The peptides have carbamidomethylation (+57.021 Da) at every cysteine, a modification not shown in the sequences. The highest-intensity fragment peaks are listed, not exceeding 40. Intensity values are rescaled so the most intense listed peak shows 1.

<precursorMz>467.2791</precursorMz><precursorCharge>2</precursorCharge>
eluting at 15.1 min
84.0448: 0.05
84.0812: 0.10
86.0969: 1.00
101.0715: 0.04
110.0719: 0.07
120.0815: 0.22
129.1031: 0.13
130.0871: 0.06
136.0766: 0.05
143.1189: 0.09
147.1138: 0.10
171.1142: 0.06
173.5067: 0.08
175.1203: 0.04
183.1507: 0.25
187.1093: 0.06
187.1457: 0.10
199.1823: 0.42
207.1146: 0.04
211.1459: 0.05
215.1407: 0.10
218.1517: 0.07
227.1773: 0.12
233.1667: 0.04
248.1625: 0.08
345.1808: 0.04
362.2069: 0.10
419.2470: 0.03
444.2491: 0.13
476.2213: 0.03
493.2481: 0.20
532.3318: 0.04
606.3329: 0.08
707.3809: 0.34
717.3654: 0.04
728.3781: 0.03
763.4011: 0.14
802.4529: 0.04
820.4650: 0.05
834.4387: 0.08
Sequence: LLTIMNTK
P(correct): 0.99
Alternatives: -
Monoisotopic mass: 932.5365 Da
Error: +7.7 ppm
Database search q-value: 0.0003
Source protein: ER membrane protein complex subunit 2 (EMC2, P47133)
Position in protein: 10-17
Protein's organism: Saccharomyces cerevisiae
Observed mass: 932.544 Da
Fragment annotation: 84.0812 K-NH3 immonium | 86.0969 L/I immonium | 129.1031 y1-H2O | 130.0871 y1-NH3 | 147.1138 y1 | 187.1457 int LT-CO | 199.1823 a2 | 215.1407 int LT | 227.1773 b2 | 248.1625 y2 | 345.1808 y3-NH3 | 362.2069 y3 | 476.2213 y4-NH3 | 493.2481 y4 | 606.3329 y5 | 707.3809 y6 | 802.4529 y7-H2O | 820.4650 y7

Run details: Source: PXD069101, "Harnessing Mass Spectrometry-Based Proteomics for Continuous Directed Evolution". The sample is from Saccharomyces cerevisiae. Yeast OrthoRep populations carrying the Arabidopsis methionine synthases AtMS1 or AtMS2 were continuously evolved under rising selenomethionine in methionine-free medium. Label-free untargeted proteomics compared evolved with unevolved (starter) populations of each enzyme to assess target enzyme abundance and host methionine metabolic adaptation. The sample: method: nano C18 LC, Orbitrap Fusion DDA, label-free. For digestion, trypsin was used. Which fragmentation method? HCD.